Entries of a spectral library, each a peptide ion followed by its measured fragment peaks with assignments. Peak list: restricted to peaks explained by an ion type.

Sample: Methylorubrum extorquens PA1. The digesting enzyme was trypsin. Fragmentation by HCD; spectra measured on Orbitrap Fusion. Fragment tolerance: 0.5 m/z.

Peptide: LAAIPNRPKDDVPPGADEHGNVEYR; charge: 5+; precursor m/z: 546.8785
157.2,46 [a2 or y1-H2O]
185.2,27 [b2]
256.1,19 [b3]
338.2,19 [y2]
438.0,16 [y7(2+)]
467.3,27 [y3]
481.0,44 [y13(3+)]
672.5,100 [y12(2+)]
721.1,40 [y13(2+)]
737.4,27 [y6]
788.5,44 [y21(3+)]
874.5,19 [y7]
Reliability: high, 99%

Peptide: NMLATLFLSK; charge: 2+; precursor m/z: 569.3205
120.1,13 [imm(F)]
217.1,14 [y2-NH3]
218.0,100 [a2]
229.0,17 [b2-NH3]
234.1,22 [y2]
246.0,60 [b2]
341.2,6 [b3-H2O]
342.1,10 [b3-NH3]
347.2,18 [y3]
359.1,66 [b3]
430.1,7 [b4]
494.3,31 [y4]
607.3,23 [y5]
608.4,7 [y5 13C]
616.4,9 [a6]
708.5,43 [y6]
709.6,8 [y6 13C]
779.6,83 [y7]
780.5,16 [y7 13C]
892.6,76 [y8]
893.6,22 [y8 13C]
Reliability: high, 99%

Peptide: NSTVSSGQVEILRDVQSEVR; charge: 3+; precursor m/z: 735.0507
174.1,5 [a2]
202.0,8 [b2]
274.2,6 [y2]
285.1,18 [b3-H2O]
303.1,3 [b3]
384.3,8 [b4-H2O]
489.3,2 [b5]
490.2,3 [y4]
608.0,3 [y10(2+)]
717.6,4 [y6]
718.4,2 [y6 13C]
721.9,3 [y12(2+)]
814.8,17 [y14(2+)]
858.3,23 [y15(2+)]
901.8,100 [y16(2+)]
951.4,49 [y17(2+)]
1001.9,28 [y18(2+)]
Reliability: high, 99%

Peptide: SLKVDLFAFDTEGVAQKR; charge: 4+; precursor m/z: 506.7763
120.1,100 [imm(F)]
173.2,9 [a2]
175.2,9 [y1]
394.5,4 [y7(2+)]
428.4,6 [b4]
445.0,30 [y8(2+)]
493.5,15 [y9-H2O(2+)]
543.4,13 [b5]
566.9,8 [y10-H2O(2+)]
575.8,54 [y10(2+)]
601.5,5 [y5]
611.6,31 [y11(2+)]
656.5,48 [b6]
657.5,16 [b6 13C]
658.5,39 [y6]
659.5,10 [y6 13C]
787.6,11 [y7]
803.6,12 [b7]
1003.7,10 [y9 or b9-H2O]
Reliability: high, 99%